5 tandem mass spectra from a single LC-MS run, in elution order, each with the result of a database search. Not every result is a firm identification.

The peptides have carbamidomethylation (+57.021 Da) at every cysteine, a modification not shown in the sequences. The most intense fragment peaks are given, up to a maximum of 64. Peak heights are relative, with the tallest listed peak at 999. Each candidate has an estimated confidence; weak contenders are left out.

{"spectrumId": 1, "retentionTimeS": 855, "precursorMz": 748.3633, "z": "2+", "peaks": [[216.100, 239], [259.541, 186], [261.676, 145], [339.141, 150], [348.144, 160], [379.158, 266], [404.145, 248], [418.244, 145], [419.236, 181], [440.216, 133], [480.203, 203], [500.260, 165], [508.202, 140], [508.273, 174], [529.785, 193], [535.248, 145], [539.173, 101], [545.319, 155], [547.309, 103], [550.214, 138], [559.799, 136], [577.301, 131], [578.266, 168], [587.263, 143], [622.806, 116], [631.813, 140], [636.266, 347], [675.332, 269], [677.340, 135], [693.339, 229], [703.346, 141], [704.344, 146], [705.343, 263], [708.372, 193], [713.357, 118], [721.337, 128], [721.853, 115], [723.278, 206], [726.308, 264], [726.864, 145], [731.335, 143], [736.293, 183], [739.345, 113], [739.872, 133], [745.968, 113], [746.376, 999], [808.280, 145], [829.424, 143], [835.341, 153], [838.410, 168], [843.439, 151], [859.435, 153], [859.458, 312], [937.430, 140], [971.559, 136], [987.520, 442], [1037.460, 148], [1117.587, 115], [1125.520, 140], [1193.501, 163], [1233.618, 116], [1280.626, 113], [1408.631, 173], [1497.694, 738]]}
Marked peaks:
  418.24 y3
  675.33 y5
  746.38 y6
  859.46 y7
  987.52 y8
  704.34 y11++
  216.10 b2
  379.16 b3
  508.20 b4
  636.27 b5
  631.81 y10-NH3++
  731.34 b6-H2O
  739.35 parent-NH3++
Top hit: SQYEQLAEQN[+0.9840]RK with an M+1 precursor (confidence 90%)
Formula: C62H99N19O24
Matched intensity: 30%
Measured neutral mass: 1494.712 Da (M+1 peak)

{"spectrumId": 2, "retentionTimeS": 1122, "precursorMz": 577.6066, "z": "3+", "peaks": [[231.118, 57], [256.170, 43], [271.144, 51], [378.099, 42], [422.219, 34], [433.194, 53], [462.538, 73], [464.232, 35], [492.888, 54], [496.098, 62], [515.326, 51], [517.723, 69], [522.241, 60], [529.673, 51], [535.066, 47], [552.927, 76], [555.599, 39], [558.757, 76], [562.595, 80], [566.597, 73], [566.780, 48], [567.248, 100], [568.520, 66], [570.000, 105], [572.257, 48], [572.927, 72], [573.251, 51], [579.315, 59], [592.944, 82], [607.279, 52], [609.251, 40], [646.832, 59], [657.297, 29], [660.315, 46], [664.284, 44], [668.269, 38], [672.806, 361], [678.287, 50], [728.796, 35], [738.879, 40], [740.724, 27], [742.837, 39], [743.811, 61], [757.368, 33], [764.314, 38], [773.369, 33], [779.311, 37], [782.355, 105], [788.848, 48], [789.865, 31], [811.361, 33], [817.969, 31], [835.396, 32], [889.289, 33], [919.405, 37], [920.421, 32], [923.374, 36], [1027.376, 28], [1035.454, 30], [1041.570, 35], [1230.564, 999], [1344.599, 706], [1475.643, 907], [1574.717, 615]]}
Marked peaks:
  782.36 y8
  919.41 y9
  517.72 y10++
  567.25 y11++
  1230.56 y12
  1344.60 y13
  672.81 y13++
  1475.64 y14
  1574.72 y15
  256.17 b3
  657.30 b13++
  668.27 y7-NH3
  607.28 y12-NH3++
  664.28 y13-NH3++
  231.12 internal-VM
Top hit: GVVMNPVDHPH[+15.9949]GGGEGR (confidence 65%); GVVMNPVDHP[+15.9949]HGGGEGR (confidence 5%)
The doubt is over which residue is modified.
Measured neutral mass: 1729.798 Da

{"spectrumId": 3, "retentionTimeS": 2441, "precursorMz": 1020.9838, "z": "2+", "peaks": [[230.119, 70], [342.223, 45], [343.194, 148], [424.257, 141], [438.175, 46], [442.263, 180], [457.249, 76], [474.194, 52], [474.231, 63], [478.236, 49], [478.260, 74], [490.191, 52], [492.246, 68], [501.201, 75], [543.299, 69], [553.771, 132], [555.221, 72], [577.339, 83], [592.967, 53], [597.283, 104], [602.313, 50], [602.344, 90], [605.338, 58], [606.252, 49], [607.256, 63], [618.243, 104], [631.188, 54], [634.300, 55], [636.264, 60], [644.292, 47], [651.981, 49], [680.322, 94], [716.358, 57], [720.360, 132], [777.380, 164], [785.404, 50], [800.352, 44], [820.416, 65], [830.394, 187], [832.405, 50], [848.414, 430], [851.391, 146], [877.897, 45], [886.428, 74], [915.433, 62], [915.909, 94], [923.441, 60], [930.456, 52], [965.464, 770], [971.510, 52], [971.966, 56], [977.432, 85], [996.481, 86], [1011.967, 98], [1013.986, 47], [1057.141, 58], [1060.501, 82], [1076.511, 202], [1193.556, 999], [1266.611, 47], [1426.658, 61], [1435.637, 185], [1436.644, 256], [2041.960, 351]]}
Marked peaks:
  965.46 y8
  1193.56 y10
  597.28 y10++
  1436.64 y13
  800.35 y14++
  442.26 b4
  605.34 b5
  720.36 b6
  777.38 b7
  848.41 b8
  1076.51 b10
  851.39 y7-NH3
  424.26 b4-H2O
  830.39 b8-H2O
  820.42 a8
  1011.97 parent-H2O++
  343.19 internal-LQT
Top hit: VLQTYN[+0.9840]GAPMPSTEQTFR (confidence 85%)
Formula: C89H137N23O30S
Matched intensity: 54%
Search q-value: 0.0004
Measured neutral mass: 2039.953 Da

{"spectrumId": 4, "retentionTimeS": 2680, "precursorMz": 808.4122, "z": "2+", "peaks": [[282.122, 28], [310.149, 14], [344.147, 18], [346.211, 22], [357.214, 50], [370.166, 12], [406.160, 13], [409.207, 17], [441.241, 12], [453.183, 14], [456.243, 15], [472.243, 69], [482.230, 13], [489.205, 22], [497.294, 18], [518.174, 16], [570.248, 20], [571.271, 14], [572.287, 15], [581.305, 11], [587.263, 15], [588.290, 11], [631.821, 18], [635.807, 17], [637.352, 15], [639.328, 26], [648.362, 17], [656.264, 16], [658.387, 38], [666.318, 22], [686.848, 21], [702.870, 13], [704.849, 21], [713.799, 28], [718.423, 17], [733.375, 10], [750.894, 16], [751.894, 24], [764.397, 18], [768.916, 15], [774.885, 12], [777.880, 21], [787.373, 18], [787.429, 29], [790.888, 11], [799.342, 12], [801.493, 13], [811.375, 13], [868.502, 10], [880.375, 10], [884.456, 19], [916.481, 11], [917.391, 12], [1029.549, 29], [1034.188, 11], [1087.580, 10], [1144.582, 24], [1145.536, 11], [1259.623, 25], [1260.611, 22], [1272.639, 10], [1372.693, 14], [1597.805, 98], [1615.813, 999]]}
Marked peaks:
  346.21 y3
  658.39 y6
  787.43 y7
  916.48 y8
  1029.55 y9
  1144.58 y10
  1259.62 y11
  1372.69 y12
  686.85 y12++
  750.89 y13++
  357.21 b3
  472.24 b4
  587.26 b5
  635.81 b11++
  570.25 b5-NH3
  811.38 b7-H2O
  1615.81 parent
Top hit: N[+0.9840]KLN[+0.9840]DLEEALQQAK (confidence 98%)
Formula: C68H114N18O27
Matched intensity: 63%
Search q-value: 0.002
Measured neutral mass: 1614.810 Da

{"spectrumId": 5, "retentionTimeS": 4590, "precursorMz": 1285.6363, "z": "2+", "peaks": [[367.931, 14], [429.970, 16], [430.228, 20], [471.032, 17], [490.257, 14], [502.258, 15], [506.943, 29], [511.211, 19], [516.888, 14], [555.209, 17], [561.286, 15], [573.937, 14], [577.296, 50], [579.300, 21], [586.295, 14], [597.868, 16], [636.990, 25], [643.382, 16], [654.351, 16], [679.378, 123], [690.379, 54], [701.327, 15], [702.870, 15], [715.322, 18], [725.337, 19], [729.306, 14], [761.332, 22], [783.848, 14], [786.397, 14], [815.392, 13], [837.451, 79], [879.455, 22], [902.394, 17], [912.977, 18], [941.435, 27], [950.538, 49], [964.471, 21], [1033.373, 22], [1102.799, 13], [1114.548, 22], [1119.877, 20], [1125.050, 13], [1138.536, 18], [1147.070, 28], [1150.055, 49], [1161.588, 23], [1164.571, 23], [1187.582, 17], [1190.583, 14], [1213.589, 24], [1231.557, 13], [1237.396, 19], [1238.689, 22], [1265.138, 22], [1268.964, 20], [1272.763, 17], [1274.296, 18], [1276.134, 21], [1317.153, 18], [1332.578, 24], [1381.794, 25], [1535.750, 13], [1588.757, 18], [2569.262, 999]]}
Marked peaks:
  577.30 y5
  690.38 y6
  837.45 y7
  950.54 y8
  1231.56 b13
  1332.58 b14
  502.26 y4-H2O
  1190.58 y23-NH3++
  941.44 b10-NH3
  1276.13 parent-H2O++
  2569.26 parent
Top hit: TAVAQDDISGDGTTSTVIFIGELMK with an M+1 precursor (confidence 40%); TAVAQ[+0.9840]DDISGDGTTSTVIFIGELMK (confidence 25%)
Deamidation and a 13C precursor both add about 1 Da.
Measured neutral mass: 2569.258 Da (M+1 peak)

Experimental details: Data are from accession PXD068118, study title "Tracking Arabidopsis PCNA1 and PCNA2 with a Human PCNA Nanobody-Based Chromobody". This sample is of Arabidopsis thaliana origin. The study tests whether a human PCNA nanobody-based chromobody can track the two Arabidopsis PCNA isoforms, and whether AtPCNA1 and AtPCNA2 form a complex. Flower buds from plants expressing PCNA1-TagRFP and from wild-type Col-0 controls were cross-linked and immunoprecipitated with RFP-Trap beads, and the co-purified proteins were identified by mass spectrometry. Conditions of this sample: material: flower buds; genotype: pPCNA1-PCNA1-TagRFP expressing; treatment: pull-down with RFP-Trap; extract: formaldehyde cross-linked RFP-Trap immunoprecipitate. The protein sample was treated with trypsin for digestion. The instrument was timsTOF Pro 2.